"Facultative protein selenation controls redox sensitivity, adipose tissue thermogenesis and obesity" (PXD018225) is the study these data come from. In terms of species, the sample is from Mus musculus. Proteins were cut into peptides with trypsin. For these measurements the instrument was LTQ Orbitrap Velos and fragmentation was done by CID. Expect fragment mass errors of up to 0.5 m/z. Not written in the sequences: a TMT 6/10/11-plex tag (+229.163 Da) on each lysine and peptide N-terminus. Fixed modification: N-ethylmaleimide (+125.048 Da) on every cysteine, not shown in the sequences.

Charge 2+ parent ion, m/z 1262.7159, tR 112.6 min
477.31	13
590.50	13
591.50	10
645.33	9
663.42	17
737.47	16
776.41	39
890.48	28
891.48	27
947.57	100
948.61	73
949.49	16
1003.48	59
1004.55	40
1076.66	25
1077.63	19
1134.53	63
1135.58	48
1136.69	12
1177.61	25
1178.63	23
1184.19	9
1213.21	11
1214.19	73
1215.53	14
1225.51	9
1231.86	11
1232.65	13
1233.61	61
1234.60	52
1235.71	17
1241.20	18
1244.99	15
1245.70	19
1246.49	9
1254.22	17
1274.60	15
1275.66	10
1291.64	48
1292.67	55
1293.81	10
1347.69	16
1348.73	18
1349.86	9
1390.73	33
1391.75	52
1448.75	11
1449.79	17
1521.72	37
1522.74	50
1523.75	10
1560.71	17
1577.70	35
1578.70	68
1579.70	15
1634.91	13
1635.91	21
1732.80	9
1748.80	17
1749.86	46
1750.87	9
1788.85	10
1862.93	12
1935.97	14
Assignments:
y2 +TK	477.31
y3 +L	590.50
y4 +F	737.47
y6 +PL	947.57
y7 +E	1076.66
y8 +T	1177.61
y9 +N	1291.64
y10 +V	1390.73
y11 +M	1521.72
y12 +L	1634.91
y13 +N	1748.80
b5	663.42
b6 +I	776.41
b7 +N	890.48
b8 +L	1003.48
b9 +M	1134.53
b10 +V	1233.61
b11 +N	1347.69
b12 +T	1448.75
b13 +E	1577.70
y9-NH3	1274.60
b5-H2O	645.33
b10-H2O	1215.53
b13-NH3	1560.71
y6 isotope	948.61
b8 isotope	1004.55
y7 isotope	1077.63
b9 isotope	1135.58
y8 isotope	1178.63
b10 isotope	1234.60
y9-NH3 isotope	1275.66
Ranked matches: {"ASSSTINLMVNTEPLFLTK": "99%"}
Mods: only the fixed ones
Formula: C107[13C]8H192N24[15N]2O34S
Share of listed intensity explained: 58%
Species: Mus musculus